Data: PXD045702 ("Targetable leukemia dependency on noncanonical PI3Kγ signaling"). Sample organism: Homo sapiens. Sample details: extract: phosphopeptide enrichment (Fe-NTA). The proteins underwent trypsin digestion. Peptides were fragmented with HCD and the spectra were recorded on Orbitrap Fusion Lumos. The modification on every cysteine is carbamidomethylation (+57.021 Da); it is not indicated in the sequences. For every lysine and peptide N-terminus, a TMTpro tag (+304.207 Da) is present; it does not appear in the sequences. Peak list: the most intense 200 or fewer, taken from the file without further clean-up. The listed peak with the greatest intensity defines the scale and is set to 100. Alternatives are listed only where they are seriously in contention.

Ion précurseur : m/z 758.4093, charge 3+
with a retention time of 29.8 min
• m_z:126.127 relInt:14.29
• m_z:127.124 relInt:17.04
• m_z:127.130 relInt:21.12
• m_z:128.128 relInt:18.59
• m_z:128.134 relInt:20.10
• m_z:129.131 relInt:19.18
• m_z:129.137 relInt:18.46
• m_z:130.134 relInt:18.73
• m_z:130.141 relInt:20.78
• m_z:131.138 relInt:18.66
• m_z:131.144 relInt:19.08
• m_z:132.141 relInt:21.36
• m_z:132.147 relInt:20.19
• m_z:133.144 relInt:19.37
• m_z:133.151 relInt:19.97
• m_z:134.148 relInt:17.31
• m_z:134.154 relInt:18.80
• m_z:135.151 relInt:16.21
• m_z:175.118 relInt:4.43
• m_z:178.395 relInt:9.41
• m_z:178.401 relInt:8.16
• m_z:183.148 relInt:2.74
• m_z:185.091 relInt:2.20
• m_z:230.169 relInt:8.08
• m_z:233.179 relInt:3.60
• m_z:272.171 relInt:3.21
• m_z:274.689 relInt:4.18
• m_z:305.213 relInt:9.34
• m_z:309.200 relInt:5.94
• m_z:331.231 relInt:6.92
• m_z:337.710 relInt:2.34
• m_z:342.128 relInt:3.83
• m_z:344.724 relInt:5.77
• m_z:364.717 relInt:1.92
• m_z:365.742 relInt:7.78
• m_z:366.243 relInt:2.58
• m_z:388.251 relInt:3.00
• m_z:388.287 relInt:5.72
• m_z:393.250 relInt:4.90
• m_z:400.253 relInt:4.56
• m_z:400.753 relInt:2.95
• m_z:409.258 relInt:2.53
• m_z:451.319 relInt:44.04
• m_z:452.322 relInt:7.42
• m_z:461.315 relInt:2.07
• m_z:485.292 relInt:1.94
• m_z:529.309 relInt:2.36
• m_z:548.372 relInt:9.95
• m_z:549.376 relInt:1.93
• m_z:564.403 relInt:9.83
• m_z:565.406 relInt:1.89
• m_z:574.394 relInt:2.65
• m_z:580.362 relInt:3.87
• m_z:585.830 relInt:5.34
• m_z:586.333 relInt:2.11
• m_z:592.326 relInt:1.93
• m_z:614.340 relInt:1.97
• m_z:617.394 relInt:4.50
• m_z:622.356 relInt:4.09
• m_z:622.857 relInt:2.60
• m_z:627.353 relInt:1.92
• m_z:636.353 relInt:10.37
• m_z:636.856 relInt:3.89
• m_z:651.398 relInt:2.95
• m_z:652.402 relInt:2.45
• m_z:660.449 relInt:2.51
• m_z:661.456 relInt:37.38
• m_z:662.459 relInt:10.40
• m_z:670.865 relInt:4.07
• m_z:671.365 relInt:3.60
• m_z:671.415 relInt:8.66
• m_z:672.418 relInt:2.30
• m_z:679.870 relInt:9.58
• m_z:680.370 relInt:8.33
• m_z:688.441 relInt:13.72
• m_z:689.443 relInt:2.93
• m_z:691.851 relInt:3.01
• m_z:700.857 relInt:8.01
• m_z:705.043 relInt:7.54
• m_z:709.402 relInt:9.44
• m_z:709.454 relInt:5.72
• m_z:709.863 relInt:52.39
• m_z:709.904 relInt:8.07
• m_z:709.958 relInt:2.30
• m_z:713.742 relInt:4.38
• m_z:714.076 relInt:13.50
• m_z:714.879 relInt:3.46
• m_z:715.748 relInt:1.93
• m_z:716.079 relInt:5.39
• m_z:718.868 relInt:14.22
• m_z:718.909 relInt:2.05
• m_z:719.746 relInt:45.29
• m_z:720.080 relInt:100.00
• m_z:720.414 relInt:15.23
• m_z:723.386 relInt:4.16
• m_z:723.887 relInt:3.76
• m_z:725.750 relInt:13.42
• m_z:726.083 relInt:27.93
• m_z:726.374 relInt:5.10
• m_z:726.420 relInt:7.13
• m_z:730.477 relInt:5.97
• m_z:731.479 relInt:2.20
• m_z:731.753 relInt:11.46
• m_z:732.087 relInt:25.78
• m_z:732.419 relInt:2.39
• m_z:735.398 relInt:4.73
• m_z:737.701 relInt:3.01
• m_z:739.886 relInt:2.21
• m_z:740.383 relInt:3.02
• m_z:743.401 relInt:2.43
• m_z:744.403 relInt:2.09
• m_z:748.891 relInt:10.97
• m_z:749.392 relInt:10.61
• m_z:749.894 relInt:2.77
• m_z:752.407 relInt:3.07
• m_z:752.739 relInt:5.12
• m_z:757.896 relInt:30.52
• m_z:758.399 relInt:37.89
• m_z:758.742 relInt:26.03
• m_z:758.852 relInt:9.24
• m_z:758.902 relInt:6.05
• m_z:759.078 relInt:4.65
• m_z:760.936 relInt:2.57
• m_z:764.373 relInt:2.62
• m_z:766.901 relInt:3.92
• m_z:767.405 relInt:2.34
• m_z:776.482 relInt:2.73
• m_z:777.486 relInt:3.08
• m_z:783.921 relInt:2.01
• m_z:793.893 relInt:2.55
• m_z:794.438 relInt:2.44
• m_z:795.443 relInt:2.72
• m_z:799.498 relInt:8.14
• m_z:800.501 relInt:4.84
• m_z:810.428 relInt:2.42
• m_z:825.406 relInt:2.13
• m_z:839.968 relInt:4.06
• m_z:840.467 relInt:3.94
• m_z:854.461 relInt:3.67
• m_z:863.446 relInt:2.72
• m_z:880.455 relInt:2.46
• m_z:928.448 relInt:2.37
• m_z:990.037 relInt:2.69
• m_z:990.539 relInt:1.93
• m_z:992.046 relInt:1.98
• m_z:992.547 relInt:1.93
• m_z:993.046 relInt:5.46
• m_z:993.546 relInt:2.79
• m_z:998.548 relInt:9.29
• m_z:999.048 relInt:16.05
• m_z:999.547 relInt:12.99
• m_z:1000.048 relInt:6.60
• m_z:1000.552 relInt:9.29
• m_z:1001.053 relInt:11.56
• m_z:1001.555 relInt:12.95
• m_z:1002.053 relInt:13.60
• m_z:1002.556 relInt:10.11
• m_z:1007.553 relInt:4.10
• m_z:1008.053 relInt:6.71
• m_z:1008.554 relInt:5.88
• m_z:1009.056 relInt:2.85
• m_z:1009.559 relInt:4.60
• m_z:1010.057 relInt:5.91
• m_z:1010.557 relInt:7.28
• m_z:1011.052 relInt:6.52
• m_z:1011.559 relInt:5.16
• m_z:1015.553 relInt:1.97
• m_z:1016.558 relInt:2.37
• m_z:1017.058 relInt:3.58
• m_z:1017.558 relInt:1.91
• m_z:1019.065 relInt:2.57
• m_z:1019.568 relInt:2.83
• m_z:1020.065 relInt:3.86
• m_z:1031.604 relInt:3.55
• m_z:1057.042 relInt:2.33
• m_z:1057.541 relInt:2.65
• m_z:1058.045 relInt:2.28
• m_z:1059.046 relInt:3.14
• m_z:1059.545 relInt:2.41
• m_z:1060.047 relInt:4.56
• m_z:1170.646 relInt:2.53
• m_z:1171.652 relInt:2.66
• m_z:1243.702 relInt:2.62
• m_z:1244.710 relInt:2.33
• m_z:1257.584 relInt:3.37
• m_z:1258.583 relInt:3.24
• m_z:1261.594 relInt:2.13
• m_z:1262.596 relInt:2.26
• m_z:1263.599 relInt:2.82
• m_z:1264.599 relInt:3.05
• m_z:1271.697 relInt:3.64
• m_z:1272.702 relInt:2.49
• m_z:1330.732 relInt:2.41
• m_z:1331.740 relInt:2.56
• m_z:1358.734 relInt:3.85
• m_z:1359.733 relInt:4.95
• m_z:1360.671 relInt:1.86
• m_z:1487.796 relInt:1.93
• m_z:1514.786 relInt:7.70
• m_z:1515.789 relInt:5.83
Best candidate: RINPPSSGGTSSS[+79.9663]PIK
Match probability: 0.99
Chemical formula: C82[13C]14H164N23[15N]4O33P | Calculated monoisotopic mass: 2272.2074 Da | Error: -0.6 ppm | Intensity explained: 43% | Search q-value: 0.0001 | Protein: POU domain, class 2, transcription factor 1 (POU2F1, P14859) | Location: 436-451 | Protein's organism: Homo sapiens | Measured neutral mass: 2272.206 Da
Annotation:
y_1	451.319
y_3	661.456
parent-98^3+ iso1	726.083
reporter ion	132.141
reporter ion	127.130
reporter ion	130.141
reporter ion	132.147
reporter ion	128.134
reporter ion	133.151
reporter ion	133.144
reporter ion	129.131
reporter ion	131.144
reporter ion	134.154
reporter ion	130.134
reporter ion	131.138
reporter ion	128.128
reporter ion	129.137
reporter ion	134.148
reporter ion	127.124
reporter ion	135.151
reporter ion	126.127
b_3	688.441
parent-98^3+	725.750
y_3 iso1	662.459
b_10^2+	636.353
y_2	564.403
b_11^2+	679.870
cleaved tag	305.213
b_3-17	671.415
b_11^2+ iso1	680.370
y_4-98^2+	365.742
b_13-98	1514.786
y_1 iso1	452.322
parent-98^3+ iso2	726.420
y_3^2+	331.231
y_4-98	730.477
b_13-98 iso1	1515.789
b_3^2+	344.724
b_9^2+	585.830
parent-17^3+	752.739
b_11 iso1	1359.733
b_4^2+	393.250
b_12^2+	723.386
b_11-18^2+	670.865
b_10^2+ iso1	636.856
b_11	1358.734
b_12^2+ iso1	723.887
b_10	1271.697
b_11-18^2+ iso1	671.365
parent-18^3+	752.407
b_3 iso1	689.443
b_9 iso1	1171.652
b_2	574.394
a_10	1243.702
y_4-98^2+ iso1	366.243
a_11 iso1	1331.740
b_9	1170.646
y_5-98^2+	409.258
a_3	660.449
b_10 iso1	1272.702
a_11	1330.732
a_10 iso1	1244.710
b_3-17 iso1	672.418
y_4-98 iso1	731.479
b_9^2+ iso1	586.333
b_1	461.315
b_6^2+	485.292
y_13-98	1487.796
b_10-18^2+	627.353
y_2 iso1	565.406